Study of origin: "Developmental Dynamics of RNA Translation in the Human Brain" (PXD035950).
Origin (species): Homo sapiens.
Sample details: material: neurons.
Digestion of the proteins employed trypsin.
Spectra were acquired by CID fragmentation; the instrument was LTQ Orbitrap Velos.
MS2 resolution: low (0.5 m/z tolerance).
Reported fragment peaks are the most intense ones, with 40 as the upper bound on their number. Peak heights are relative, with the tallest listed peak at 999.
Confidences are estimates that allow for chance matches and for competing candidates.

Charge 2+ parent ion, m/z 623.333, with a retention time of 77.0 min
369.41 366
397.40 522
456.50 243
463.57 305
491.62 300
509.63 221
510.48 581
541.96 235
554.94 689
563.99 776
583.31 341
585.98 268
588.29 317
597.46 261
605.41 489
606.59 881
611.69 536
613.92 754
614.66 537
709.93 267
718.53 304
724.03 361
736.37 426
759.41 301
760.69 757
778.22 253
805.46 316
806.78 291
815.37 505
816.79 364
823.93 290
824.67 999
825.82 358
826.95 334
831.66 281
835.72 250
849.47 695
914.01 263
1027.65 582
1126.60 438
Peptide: LIAVIGDEDTVT
Estimated confidence: 0.75
Alternatives: none in contention
Observed mass: 1244.651 Da
Annotated peaks:
  369.41 a_4
  397.40 b_4
  510.48 b_5
  614.66 parent-H2O²⁺
  736.37 y_7
  849.47 y_8
  1027.65 b_10
  1126.60 b_11